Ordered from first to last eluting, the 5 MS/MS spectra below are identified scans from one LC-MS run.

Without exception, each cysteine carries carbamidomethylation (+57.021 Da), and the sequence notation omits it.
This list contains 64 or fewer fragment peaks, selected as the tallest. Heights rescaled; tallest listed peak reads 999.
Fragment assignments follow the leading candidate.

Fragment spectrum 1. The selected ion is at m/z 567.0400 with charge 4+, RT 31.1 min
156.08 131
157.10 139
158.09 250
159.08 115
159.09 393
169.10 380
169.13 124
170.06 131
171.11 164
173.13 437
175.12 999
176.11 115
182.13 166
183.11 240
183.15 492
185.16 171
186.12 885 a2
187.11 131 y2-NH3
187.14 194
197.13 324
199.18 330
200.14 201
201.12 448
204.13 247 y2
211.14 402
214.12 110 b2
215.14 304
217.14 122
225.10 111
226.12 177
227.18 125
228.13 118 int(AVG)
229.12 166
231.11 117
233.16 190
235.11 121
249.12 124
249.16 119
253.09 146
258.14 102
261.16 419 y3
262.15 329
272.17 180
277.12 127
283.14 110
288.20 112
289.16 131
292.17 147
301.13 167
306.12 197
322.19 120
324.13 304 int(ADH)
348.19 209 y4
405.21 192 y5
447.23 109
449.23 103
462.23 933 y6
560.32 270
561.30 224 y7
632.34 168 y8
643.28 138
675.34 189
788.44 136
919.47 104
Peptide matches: {"NVADHYGVYKPLFEAVGGSGGK": "90%"}

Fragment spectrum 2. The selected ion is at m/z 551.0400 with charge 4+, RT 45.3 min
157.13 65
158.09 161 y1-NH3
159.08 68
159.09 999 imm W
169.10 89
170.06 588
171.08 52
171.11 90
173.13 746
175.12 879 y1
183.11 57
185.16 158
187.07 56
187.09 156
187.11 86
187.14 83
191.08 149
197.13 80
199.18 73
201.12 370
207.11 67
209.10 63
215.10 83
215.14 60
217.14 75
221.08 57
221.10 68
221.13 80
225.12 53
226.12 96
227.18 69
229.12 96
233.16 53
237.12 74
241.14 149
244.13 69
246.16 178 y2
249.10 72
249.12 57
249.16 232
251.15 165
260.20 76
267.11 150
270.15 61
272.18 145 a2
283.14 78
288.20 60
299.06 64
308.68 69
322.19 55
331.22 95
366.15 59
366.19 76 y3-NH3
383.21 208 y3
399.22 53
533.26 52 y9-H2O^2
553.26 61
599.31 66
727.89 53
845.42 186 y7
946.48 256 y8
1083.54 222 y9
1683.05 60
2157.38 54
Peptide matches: {"IWSLSTFGLLHTFVSEHAR": "90%"}

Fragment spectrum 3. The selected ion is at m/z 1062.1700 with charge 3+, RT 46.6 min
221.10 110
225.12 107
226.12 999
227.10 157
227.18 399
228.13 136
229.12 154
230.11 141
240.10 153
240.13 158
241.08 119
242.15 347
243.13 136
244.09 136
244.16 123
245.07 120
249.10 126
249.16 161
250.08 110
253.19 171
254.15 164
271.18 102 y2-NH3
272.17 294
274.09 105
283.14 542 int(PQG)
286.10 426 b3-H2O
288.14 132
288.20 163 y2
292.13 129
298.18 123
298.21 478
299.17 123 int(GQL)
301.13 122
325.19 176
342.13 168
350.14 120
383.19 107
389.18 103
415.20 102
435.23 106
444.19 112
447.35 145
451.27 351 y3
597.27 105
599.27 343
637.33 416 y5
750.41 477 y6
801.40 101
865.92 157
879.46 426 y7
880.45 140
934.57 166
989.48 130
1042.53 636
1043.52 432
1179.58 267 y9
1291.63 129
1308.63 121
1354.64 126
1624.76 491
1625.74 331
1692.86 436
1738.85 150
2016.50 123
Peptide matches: {"ESSWPQGFGQLTQLGMEQHYELGEYIR via the M+1 peak": "85%"}

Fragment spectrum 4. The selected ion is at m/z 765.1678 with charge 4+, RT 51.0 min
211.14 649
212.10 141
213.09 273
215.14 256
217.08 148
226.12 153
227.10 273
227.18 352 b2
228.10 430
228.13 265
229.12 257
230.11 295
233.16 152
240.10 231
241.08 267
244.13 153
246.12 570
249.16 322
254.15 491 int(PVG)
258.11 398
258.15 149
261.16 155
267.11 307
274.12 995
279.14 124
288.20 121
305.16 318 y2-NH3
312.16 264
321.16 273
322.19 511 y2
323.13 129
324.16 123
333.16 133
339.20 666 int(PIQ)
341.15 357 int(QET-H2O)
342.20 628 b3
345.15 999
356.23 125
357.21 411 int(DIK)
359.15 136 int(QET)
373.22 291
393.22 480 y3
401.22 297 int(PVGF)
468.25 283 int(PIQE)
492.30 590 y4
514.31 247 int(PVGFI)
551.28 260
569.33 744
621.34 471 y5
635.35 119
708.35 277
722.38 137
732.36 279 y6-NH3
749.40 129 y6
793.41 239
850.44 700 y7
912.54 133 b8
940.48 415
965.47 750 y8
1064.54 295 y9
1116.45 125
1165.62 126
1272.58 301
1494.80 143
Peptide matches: {"LIDIKDTLPVGFIPIQETVDTQEVAFR": "90%"}

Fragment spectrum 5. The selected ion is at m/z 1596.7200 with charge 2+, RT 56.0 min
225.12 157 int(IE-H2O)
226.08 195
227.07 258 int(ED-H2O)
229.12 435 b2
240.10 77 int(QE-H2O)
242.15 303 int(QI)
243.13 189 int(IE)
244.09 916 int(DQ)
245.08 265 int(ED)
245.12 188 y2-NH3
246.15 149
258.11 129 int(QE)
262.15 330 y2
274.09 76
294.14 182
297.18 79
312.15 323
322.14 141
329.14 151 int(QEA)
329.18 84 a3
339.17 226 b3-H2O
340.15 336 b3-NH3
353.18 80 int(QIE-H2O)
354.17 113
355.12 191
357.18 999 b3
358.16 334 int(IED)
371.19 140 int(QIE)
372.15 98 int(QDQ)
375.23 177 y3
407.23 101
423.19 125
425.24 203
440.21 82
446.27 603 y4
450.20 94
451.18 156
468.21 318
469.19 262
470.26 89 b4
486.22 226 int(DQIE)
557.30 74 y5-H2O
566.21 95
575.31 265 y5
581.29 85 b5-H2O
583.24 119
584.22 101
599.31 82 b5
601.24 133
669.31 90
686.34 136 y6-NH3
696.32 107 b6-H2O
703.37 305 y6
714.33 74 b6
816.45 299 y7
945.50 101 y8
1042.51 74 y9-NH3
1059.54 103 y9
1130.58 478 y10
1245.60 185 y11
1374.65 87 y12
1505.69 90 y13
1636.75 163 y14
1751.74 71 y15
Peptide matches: {"IDQIEDLQDQLEDMMEDANEIQEALSR via the M+1 peak": "85%"}

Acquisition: The sample was sourced from Homo sapiens. Sample conditions: material: urinary exosomes. Digestion of the proteins employed trypsin. Peptide fragmentation: HCD.